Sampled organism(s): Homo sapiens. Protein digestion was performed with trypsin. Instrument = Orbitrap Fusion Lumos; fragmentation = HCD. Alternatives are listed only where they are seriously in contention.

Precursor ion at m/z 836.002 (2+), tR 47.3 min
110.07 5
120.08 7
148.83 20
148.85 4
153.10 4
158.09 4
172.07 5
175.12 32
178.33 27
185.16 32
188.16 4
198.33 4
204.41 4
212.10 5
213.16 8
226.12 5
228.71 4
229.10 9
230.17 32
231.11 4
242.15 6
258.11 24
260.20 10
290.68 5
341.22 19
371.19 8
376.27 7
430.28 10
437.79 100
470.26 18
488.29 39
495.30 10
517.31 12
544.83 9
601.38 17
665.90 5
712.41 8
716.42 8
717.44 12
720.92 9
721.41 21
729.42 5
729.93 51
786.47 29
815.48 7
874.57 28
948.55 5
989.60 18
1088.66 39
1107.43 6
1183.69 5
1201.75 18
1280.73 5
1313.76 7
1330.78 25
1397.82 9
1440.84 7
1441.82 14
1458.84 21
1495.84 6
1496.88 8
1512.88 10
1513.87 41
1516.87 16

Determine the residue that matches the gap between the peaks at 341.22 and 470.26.
They sit 129.04 apart, and that matches glutamate (E) (residue mass 129.04).

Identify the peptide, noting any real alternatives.
VIQEIVDK[TMT6plex]SGVVR, 0.99

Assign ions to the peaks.
m/z 437.79: y6++
m/z 729.93: y11++
m/z 1088.66: y8+
m/z 230.17: intact tag
m/z 185.16: a2+
m/z 175.12: y1+
m/z 786.47: y12++
m/z 874.57: y6+
m/z 1330.78: y10+
m/z 258.11: int. QE
m/z 1458.84: y11+
m/z 721.41: y11-NH3++
m/z 341.22: b3+
m/z 470.26: b4+
m/z 1201.75: y9+
m/z 989.60: y7+
m/z 601.38: y9++
m/z 1441.82: y11-NH3+
m/z 517.31: y5+
m/z 430.28: y4+
m/z 495.30: y7++
m/z 720.92: y11-H2O++
m/z 1397.82: b11+
m/z 544.83: y8++
m/z 1496.88: b12+
m/z 371.19: int. IQE
m/z 213.16: b2+
m/z 1440.84: y11-H2O+
m/z 1313.76: y10-NH3+
m/z 242.15: int. IQ
m/z 665.90: y10++
m/z 1280.73: b10-H2O+
m/z 158.09: y1-NH3+

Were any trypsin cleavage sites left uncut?
No cut occurred after K8, so the count is 1.

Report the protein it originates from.
RNA-binding protein FXR1 (FXR1, P51114), residues 303 to 315 (shared; other genes: 1).

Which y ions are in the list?
y1, y4, y5, y6, y7, y8, y9, y10, y11 and y12.